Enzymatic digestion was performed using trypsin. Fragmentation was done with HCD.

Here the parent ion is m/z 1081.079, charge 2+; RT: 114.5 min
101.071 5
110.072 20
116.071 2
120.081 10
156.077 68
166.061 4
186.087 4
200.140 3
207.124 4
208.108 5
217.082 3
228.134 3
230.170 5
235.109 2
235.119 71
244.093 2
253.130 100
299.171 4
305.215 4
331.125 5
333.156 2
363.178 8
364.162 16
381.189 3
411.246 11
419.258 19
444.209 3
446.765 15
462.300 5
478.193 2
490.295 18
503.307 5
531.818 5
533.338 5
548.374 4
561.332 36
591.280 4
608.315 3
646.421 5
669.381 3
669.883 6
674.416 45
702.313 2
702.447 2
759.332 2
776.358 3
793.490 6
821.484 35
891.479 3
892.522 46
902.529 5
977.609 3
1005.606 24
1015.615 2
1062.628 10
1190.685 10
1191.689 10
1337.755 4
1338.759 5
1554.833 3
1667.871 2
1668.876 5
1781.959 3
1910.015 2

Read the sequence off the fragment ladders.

Precursor (2+) at m/z 1081.079: neutral mass 2160.143 Da.

y ions in order from the C-terminus, measured from water plus a proton (19.018):
y1 156.077: +137.059 = H
y2 253.130: +97.053 = P
y3 381.189: +128.059 = Q
y5 608.315: +227.126 = maybe A + R, or L/I + N, or Q + V; order not shown
How far from the last y ion to MH+? 1552.84 = a gap, not read here

b series from the N-terminal end, starting value H+ (1.007):
b1 419.258: +418.251 = N with the terminal +304.21
b2 490.295: +71.037 = A
b3 561.332: +71.037 = A
b4 674.416: +113.084 = L/I
b5 821.484: +147.068 = F
b6 892.522: +71.038 = A
b7 1005.606: +113.084 = L/I
b8 1062.628: +57.022 = G
b9 1190.685: +128.057 = Q
b10 1337.755: +147.070 = F
b? 1667.871: +330.116 = a gap, not read here

Given the precursor mass, the b ion at 1337.755 and the y ion at 608.315 break bonds that are 216.09 apart: maybe D + T, or E + S; order not shown
Given the precursor mass, the b ion at 1667.871 and the y ion at 608.315 break bonds that are 114.03 apart: N
Given the precursor mass, the b ion at 1667.871 and the y ion at 381.189 break bonds that are 113.10 apart: L/I

Partial sequence: (+304.21)-NAALFALGQF[216.09]NLQPH. L = Leu or Ile.

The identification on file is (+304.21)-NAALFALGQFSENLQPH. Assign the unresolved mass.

216.09 Da is SE, whose residues add up to 216.075.
The peptide's calculated mass is 2160.129 Da.

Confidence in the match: almost certain, 99%
Ions assigned: 101.07 = imm. Q; 110.07 = imm. H; 120.08 = imm. F; 156.08 = y1; 186.09 = int GQ; 200.14 = int NL-28; 217.08 = int SE; 228.13 = int NL; 235.11 = int FS; 235.12 = y2-18; 244.09 = int EN; 253.13 = y2; 299.17 = int LGQ; 305.22 = whole tag; 331.13 = int SEN; 333.16 = int GQF; 363.18 = y3-18; 364.16 = y3-17; 381.19 = y3; 419.26 = b1; 444.21 = int SENL; 462.30 = a2; 478.19 = int FSEN; 490.30 = b2; 533.34 = a3; 561.33 = b3; 608.32 = y5; 646.42 = a4; 674.42 = b4; 793.49 = a5; 821.48 = b5; 892.52 = b6; 977.61 = a7; 1005.61 = b7; 1062.63 = b8; 1190.69 = b9; 1191.69 = b9 13C; 1337.76 = b10; 1338.76 = b10 13C; 1667.87 = b13